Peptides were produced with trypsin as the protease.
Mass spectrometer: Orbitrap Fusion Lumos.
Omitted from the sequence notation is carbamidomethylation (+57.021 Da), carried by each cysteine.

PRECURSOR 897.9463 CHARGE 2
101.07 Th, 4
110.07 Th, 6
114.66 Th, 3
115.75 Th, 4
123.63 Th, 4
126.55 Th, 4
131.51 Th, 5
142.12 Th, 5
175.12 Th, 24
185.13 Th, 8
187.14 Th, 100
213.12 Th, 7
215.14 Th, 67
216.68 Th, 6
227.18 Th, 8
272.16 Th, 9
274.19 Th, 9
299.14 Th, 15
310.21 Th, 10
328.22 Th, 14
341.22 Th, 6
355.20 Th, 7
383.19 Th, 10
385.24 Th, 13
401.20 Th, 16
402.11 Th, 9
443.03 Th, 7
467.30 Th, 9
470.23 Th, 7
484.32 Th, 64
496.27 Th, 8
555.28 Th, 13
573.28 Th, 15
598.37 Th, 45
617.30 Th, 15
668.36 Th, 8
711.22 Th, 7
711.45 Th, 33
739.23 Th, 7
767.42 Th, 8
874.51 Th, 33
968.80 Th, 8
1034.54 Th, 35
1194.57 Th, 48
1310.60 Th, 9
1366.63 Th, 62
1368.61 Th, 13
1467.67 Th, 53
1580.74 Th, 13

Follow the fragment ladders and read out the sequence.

The neutral mass is 1793.878 Da for the 2+ precursor at m/z 897.9463.

y-ion series, C-terminus onward, starting at 19.018 (water plus a proton):
y1 175.12: +156.10 = R
y2 274.19: +99.07 = V
y4 484.32: +210.13 = a gap (could be L/I + P, in either order)
y5 598.37: +114.05 = N
y6 711.45: +113.08 = L/I
y7 874.51: +163.06 = Y
y8 1034.54: +160.03 = C(+57.02)
y9 1194.57: +160.03 = C(+57.02)
y11 1366.63: +172.06 = a gap (could be D + G, in either order)
y12 1467.67: +101.04 = T
y13 1580.74: +113.07 = L/I
Intact peptide (MH+) less the final y ion: 214.15 = a gap (could be L/I + T, in either order)

The b-ion series, read from the N-terminus, with a start of 1.007 (one proton):
b2 215.14: +214.13 = a gap (could be L/I + T, in either order)
b3 328.22: +113.08 = L/I

These singly charged ions give only part of the sequence: <214.13>LT<172.06>CCYLN<210.13>VR. Any L could be I.

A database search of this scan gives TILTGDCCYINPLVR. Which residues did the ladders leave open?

214.13: TI, 214.132 by calculation
172.06: GD, 172.048 by calculation
210.13: PL, 210.137 by calculation
The peptide's calculated mass is 1793.880 Da.

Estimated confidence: secure, 99%
Matched peaks:
175.12 → y1
274.19 → y2
484.32 → y4
598.37 → y5
711.45 → y6
874.51 → y7
1034.54 → y8
1194.57 → y9
1366.63 → y11
1467.67 → y12
1580.74 → y13
215.14 → b2
328.22 → b3
467.30 → y4-NH3
310.21 → b3-H2O
187.14 → a2
227.18 → int. IL
272.16 → int. LTG
385.24 → int. ILTG